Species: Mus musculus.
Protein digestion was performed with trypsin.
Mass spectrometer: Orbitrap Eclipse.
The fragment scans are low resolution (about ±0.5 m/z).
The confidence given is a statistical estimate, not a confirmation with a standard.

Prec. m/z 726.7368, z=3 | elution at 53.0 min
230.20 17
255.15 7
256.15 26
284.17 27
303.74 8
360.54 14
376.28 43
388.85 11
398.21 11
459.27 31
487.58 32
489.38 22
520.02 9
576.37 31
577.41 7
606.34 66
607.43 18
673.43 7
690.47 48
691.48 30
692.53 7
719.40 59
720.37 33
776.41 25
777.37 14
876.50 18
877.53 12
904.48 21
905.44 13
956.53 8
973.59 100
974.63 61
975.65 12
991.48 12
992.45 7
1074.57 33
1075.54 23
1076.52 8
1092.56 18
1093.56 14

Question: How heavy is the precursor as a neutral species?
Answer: With 1.00728 as the proton mass, (m/z − 1.00728) × 3 = 2177.189 Da.

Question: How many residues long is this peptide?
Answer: The peptide has 15 residues.

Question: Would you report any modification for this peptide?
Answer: Yep: a TMT 6/10/11-plex tag on the N-terminus and a TMT 6/10/11-plex tag on K15.

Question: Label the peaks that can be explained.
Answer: b2²⁺ at 230.20; b3²⁺ at 303.74; y1 at 376.28; b5²⁺ at 388.85; b2 at 459.27; y6²⁺ or b7-H2O²⁺ at 487.58; y2 at 489.38; y3 at 576.37; y3+i at 577.41; b3 at 606.34; b3+i at 607.43; y4-NH3 at 673.43; y4 at 690.47; b4 at 719.40; b4+i at 720.37; b5 at 776.41; b5+i at 777.37; y5 at 876.50; y5+i at 877.53; b6 at 904.48; b6+i at 905.44; y6-NH3 at 956.53; y6 at 973.59; y6+i at 974.63; b7 at 991.48; b7+i at 992.45; b8-H2O at 1074.57; b8-H2O+i at 1075.54; b8 at 1092.56; b8+i at 1093.56

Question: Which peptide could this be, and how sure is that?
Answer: (+229.16)-NDFIGQSTIPWNSLK(+229.16)
Confidence in the match: near certain, 99%

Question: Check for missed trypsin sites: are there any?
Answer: No missed sites.

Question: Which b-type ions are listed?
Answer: b2, b3, b4, b5, b6, b7 and b8.